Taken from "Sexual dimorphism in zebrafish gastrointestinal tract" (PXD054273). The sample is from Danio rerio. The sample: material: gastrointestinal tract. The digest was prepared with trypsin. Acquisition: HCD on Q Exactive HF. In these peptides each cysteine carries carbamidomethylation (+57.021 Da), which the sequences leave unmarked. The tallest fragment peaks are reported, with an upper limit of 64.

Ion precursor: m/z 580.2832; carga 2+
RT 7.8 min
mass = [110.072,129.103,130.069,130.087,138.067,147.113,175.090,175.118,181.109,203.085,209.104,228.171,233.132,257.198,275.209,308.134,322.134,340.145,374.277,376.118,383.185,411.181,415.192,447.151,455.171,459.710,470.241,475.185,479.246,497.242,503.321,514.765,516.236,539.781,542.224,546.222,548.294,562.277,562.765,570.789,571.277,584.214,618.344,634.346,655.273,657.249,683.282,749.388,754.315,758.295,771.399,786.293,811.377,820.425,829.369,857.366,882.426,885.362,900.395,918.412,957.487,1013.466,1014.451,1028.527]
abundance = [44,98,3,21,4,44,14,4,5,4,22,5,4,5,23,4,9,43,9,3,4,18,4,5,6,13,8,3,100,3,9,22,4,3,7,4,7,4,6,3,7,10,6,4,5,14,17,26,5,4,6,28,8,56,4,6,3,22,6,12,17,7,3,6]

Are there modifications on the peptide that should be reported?
No, there is none to report.

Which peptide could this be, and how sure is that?
  MAHAMDEVKK	0.99

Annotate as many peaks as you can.
147.11 is y1 | 275.21 is y2 | 374.28 is y3 | 503.32 is y4 | 618.34 is y5 | 749.39 is y6 | 820.43 is y7 | 957.49 is y8 | 479.25 is y8(2+) | 1028.53 is y9 | 514.77 is y9(2+) | 203.09 is b2 | 340.15 is b3 | 411.18 is b4 | 542.22 is b5 | 657.25 is b6 | 786.29 is b7 | 885.36 is b8 | 1013.47 is b9 | 129.10 is y1-H2O | 130.09 is y1-NH3 | 257.20 is y2-H2O | 470.24 is y8-H2O(2+) | 322.13 is b3-H2O | 175.09 is a2 | 383.19 is a4 | 758.30 is a7 | 857.37 is a8 | 571.28 is parent-H2O(2+) | 181.11 is int(AH-CO) | 209.10 is int(AH) | 228.17 is int(VK) | 376.12 is int(MDE) | 455.17 is int(HAMD) | 475.19 is int(MDEV) | 110.07 is imm(H)